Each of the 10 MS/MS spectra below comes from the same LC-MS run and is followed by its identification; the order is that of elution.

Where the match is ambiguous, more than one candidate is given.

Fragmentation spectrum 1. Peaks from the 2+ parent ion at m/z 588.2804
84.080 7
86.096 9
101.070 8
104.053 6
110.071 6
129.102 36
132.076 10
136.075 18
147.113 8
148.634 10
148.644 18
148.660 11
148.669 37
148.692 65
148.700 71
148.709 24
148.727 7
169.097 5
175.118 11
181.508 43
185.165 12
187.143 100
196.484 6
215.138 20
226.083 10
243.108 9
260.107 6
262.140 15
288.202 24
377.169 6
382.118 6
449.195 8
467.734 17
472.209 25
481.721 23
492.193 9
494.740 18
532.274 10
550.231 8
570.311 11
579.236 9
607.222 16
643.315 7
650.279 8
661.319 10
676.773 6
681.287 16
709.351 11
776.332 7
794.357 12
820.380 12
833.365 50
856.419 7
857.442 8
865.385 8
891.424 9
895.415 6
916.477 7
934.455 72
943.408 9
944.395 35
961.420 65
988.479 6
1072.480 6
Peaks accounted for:
175.12  y1 +R
288.20  y2 +L
532.27  y4 +ED
661.32  y5 +E
776.33  y6 +D
833.37  y7 +G
961.42  y8 +Q
215.14  b2 +TI
643.32  y5-H2O
943.41  y8-H2O
944.40  y8-NH3
472.21  y8-H2O 2+
187.14  a2
86.10  imm(L/I)
101.07  imm(Q)
Candidates, best first:
  TIQGDEEDLR: very strong
Another precursor seems to contribute: STPAAVGAMEDK [z=2] - y1 147.11, y2 262.14, y6 650.28, y8 820.38, y9 891.42, y10 988.48

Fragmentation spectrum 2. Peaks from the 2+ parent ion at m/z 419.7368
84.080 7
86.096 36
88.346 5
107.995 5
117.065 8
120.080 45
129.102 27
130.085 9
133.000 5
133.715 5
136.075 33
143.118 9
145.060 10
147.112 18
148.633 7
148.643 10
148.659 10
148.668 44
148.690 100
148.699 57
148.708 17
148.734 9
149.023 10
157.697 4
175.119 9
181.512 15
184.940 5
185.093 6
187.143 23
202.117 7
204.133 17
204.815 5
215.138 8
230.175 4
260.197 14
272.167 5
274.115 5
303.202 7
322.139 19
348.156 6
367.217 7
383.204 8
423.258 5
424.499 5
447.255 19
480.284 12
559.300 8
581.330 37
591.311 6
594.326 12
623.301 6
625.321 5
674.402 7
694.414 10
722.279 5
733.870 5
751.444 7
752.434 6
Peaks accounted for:
147.11  y1 +K
260.20  y2 +I
423.26  y3 +Y
480.28  y4 +G
581.33  y5 +T
694.41  y6 +L
751.44  y7 +G
145.06  b2 +SG
129.10  y1-H2O
130.09  y1-NH3
367.22  y7-H2O 2+
117.07  a2
322.14  int. TGY
84.08  imm(K-NH3)
86.10  imm(L/I)
136.08  imm(Y)
Candidates, best first:
  SGLTGYIK: very strong

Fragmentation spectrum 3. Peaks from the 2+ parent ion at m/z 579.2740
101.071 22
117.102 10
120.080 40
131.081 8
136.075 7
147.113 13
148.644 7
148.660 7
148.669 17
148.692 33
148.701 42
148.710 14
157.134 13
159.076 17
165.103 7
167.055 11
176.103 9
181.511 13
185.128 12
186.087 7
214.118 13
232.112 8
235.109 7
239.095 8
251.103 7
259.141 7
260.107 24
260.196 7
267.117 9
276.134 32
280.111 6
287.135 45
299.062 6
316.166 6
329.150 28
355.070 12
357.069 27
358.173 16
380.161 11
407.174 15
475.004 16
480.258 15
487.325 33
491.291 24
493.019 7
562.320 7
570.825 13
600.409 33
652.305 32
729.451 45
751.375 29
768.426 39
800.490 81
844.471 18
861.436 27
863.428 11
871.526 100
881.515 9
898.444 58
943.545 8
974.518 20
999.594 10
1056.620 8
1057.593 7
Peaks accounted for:
480.26  y4
652.31  y6 +GD
751.38  y7 +V
898.44  y8 +F
260.11  b2 +VC[+57.0215]
407.17  b3 +F
259.14  y2-NH3
232.11  a2
120.08  imm(F)
Candidates, best first:
  VC[+57.0215]FVGDGFTR: strong
Another precursor seems to contribute: TGQAAELGGLLK [z=2] - y1 147.11, b2 159.08, y2 260.20, b3 287.14, b4 358.17, y5 487.33, y6 600.41, y7 729.45, y8 800.49, y9 871.53

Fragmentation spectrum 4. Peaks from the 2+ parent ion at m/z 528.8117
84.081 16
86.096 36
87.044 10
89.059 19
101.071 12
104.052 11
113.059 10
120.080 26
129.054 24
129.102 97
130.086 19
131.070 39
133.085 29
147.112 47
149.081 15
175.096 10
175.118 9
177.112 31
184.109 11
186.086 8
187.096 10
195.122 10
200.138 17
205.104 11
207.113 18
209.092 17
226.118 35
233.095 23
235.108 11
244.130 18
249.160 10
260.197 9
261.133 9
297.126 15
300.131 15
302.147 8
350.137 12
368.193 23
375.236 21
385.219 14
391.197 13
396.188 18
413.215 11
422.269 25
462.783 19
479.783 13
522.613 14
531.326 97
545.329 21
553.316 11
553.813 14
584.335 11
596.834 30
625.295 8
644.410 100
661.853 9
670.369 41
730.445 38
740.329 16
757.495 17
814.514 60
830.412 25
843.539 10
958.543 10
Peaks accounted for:
147.11  y1 +K
260.20  y2 +L
644.41  y5 +VRE
757.50  y6 +I
186.09  b2 +QG
300.13  b3 +N
413.22  b4 +I
129.10  y1-H2O
130.09  y1-NH3
396.19  b4-NH3
101.07  a1
385.22  a4
84.08  imm(K-NH3)
86.10  imm(L/I)
Candidates, best first:
  QGNIVRELK: very strong
Another precursor seems to contribute: DKFSFDLGKGEVIK [z=3] - b2 244.13, b3 391.20, y5 545.33, b5 625.30, y7 730.45, b6 740.33

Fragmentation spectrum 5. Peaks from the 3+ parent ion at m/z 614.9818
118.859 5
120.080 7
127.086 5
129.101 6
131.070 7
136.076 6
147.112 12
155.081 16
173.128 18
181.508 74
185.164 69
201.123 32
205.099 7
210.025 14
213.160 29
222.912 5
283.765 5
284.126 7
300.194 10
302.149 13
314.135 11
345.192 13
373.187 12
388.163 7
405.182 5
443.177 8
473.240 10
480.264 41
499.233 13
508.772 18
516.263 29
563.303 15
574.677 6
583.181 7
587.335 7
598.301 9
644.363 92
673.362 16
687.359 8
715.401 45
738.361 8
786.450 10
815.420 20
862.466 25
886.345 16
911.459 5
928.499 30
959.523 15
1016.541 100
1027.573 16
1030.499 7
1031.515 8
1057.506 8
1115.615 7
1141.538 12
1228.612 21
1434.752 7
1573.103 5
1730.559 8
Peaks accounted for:
147.11  y1 +K
473.24  y3 +YY
673.36  y5 +TV
786.45  y6 +I
1030.50  y8 +DE
1228.61  y10 +PT
516.26  b4
1057.51  b9
129.10  y1-H2O
499.23  b4-NH3
598.30  b5-NH3
136.08  imm(Y)
Candidates, best first:
  KC[+57.0215]NLVPTDEITVYYK: strong

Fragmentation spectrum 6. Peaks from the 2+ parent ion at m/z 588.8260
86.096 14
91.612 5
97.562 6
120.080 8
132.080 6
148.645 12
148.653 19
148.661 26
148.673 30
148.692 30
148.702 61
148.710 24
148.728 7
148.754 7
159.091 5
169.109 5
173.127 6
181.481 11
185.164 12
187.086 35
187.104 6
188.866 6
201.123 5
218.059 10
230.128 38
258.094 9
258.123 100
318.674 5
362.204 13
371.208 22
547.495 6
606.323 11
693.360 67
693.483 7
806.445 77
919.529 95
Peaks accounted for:
362.20  y3 +QSK
606.32  y5 +MI
693.36  y6 +S
806.45  y7 +L
919.53  y8 +L
258.12  b2 +AW
371.21  b3 +L
230.13  a2
173.13  int. LS-CO
201.12  int. LS
86.10  imm(L/I)
159.09  imm(W)
Candidates, best first:
  AWLLSMIQSK: very strong

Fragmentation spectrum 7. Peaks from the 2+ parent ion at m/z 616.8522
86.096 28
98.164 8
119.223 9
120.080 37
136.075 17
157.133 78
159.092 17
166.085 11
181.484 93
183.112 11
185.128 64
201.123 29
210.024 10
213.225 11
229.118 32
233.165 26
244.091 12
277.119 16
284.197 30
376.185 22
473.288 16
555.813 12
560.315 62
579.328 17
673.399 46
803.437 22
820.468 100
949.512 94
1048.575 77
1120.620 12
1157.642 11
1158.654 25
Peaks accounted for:
473.29  y4
820.47  y7 +FLS
949.51  y8 +E
1048.58  y9 +V
185.13  b2 +AI
284.20  b3 +V
560.32  b5 +EF
673.40  b6 +L
803.44  y7-NH3
157.13  a2
183.11  int. LS-H2O
201.12  int. LS
229.12  int. VE
277.12  int. EF
376.19  int. VEF
86.10  imm(L/I)
120.08  imm(F)
Candidates, best first:
  AIVEFLSNLAR: very strong

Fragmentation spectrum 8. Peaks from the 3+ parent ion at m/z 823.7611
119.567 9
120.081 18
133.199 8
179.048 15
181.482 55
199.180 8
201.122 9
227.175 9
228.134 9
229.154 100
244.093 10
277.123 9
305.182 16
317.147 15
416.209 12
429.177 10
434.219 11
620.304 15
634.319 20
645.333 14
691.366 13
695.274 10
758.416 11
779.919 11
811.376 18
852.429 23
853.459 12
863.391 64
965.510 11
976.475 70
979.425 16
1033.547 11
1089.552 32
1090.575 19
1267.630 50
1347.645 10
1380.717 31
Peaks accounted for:
305.18  y3 +ASK
434.22  y4 +E
620.30  y5 +W
863.39  y7 +NE
976.48  y8 +L
1089.55  y9 +L
317.15  b3 +STQ
416.21  b4 +V
1267.63  b11
634.32  b11 2+
1380.72  b12 +L
199.18  int. LL-CO
227.18  int. LL
228.13  int. QV
244.09  int. NE
120.08  imm(F)
Candidates, best first:
  STQVPHFLLEDLLLNEWEASK: strong

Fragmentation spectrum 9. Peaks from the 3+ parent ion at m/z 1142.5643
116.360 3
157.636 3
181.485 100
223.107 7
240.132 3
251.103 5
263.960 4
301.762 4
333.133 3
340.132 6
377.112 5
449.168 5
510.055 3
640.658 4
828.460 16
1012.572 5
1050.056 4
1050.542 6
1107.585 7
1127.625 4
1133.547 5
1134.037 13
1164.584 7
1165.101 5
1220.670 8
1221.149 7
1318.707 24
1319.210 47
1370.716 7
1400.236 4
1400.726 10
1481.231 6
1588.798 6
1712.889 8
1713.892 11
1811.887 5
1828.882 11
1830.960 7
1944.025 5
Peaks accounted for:
828.46  y8
1012.57  y10 +LA
1127.63  y11 +D
1370.72  y13 +DK
1712.89  y16 +GWV
1050.06  y20 2+
1107.59  y21 2+ +D
1220.67  y23 2+ +LL
1318.71  y25 2+ +PV
1400.24  y26 2+ +Y
251.10  b2 +SY
449.17  b4-H2O
223.11  a2
377.11  int. SEC[+57.0215]
1319.21  y25 2+ isotope
1400.73  y26 2+ isotope
1713.89  y16 isotope
Candidates, best first:
  SYSEC[+57.0215]YPVLLDGVMVGWVDKDLAPGIADSLR: strong

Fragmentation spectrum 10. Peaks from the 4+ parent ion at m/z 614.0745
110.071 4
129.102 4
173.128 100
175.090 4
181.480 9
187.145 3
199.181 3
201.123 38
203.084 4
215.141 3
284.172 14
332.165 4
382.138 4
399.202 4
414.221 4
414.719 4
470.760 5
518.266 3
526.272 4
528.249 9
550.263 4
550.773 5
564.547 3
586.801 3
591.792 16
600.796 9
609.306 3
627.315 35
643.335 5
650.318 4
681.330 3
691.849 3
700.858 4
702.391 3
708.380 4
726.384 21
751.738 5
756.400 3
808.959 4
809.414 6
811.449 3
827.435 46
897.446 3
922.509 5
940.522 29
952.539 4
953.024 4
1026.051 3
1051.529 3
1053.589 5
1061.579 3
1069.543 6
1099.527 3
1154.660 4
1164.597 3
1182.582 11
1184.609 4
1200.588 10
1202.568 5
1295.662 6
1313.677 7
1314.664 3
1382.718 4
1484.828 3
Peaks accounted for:
284.17  y2 +HK
399.20  y3 +D
528.25  y4 +E
627.32  y5 +V
726.38  y6 +V
827.44  y7 +T
414.22  y7 2+
940.52  y8 +L
470.76  y8 2+
1053.59  y9 +I
1154.66  y10 +T
952.54  y17 2+
1026.05  y18 2+ +M[+15.9949]
1061.58  y19 2+ +A
751.74  y20 3+ +M
201.12  b2 +TV
332.17  b3 +M
1184.61  b11
650.32  b12 2+ +D
700.86  b13 2+ +T
129.10  y1-H2O
609.31  y5-H2O
708.38  y6-H2O
809.41  y7-H2O
922.51  y8-H2O
1382.72  b13-H2O
691.85  b13-H2O 2+
173.13  a2
187.15  int. TI-CO
215.14  int. TI
382.14  int. EDH
110.07  imm(H)
Candidates, best first:
  TVMAM[+15.9949]GILHTIDTILTVVEDHK: very strong

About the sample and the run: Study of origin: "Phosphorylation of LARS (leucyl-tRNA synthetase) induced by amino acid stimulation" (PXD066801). Sample species: Homo sapiens. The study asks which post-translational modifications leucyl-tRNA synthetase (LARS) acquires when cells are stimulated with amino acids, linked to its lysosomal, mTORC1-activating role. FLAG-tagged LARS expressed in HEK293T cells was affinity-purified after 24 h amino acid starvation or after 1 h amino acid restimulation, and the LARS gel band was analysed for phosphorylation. Conditions of this sample: strain: HEK293T; material: cells; genotype: overexpression of FLAG-tagged LARS; extract: anti-FLAG affinity purification, in-gel digest of LARS band. Proteins were cut into peptides with trypsin. The data come from Orbitrap Eclipse.